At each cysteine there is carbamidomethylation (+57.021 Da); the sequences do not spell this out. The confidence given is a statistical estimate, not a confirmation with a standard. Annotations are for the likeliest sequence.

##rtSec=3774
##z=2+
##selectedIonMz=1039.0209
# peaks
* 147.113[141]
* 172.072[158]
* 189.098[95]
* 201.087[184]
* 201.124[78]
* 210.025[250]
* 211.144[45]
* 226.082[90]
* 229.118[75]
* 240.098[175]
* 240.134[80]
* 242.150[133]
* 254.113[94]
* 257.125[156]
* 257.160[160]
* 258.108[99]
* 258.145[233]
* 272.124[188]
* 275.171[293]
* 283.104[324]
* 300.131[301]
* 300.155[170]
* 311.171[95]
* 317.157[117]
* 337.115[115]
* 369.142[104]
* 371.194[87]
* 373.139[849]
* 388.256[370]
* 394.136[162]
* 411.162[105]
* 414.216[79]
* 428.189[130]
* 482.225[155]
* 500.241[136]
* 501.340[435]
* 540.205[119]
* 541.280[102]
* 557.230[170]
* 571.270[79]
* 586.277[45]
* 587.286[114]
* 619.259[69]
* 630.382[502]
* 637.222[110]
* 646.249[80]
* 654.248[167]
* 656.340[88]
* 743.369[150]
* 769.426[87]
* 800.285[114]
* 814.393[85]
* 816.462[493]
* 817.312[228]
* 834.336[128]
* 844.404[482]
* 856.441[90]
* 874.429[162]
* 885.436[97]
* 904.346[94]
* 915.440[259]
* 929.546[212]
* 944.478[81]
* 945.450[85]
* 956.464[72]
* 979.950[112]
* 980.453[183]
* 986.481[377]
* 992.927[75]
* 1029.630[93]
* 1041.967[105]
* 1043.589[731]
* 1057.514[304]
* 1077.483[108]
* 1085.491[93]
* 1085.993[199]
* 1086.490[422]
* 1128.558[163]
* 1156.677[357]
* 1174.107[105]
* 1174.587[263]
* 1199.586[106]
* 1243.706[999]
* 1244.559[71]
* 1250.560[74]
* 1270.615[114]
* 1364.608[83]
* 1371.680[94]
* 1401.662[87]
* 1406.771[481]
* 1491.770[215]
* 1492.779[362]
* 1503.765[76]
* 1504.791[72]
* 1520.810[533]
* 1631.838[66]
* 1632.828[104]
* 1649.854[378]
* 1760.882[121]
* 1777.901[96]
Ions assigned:
y1 +K: 147.11
y2 +Q: 275.17
y3 +L: 388.26
y4 +L: 501.34
y5 +E: 630.38
y6 +W: 816.46
y7 +L: 929.55
y8 +N: 1043.59
y9 +I: 1156.68
y10 +S: 1243.71
y11 +Y: 1406.77
y12 +N: 1520.81
y13 +E: 1649.85
y14 +Q: 1777.90
b2 +GN: 172.07
b3 +Q: 300.13
b4 +Q: 428.19
b5 +E: 557.23
b7 +NY: 834.34
y2-H2O: 257.16
y2-NH3: 258.15
y13-H2O: 1631.84
y13-NH3: 1632.83
y14-NH3: 1760.88
y15-H2O^2: 944.48
b3-NH3: 283.10
b4-NH3: 411.16
b5-NH3: 540.21
b6-NH3: 654.25
b7-NH3: 817.31
b8-NH3: 904.35
b11-NH3: 1244.56
SI internal: 201.12
QE-H2O internal: 240.10
QQ internal: 257.13
QE internal: 258.11
NLW internal: 414.22
Leading candidate: GNQQENYSINLWELLQK
Probability: 99%
Other candidates: n/a
Precursor mass error: -0.2 ppm
Matched intensity: 50%
Bonds covered: 15 of 16
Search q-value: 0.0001
From protein: GumB protein (gumB, P73198)
Residues whose order the peaks leave open: G1-N2
Probable co-eluting peptide: QIEEAFGVSAAAPVGGMVMAAAAAAPAEAAEEK (3+, m/z 1039.18): b2 242.15, b3 371.19, b5 571.27, y8 844.40, b8 874.43, y9 915.44, y10 986.48, y11 1057.51, y12 1128.56, y13 1199.59, y15 1401.66

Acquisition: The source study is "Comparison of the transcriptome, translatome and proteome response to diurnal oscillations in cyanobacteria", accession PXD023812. The sample originates from Synechocystis sp. PCC 6803 substr. GT-I. Recorded for this sample: strain: PCC 6803 substrain GT-I; material: cells; medium: BG-11; setting: turbidostat photobioreactor, artificial day-night light regime, 7% CO2. The protein sample was treated with trypsin for digestion. Instrument used: Q Exactive HF. Fragmentation used: HCD.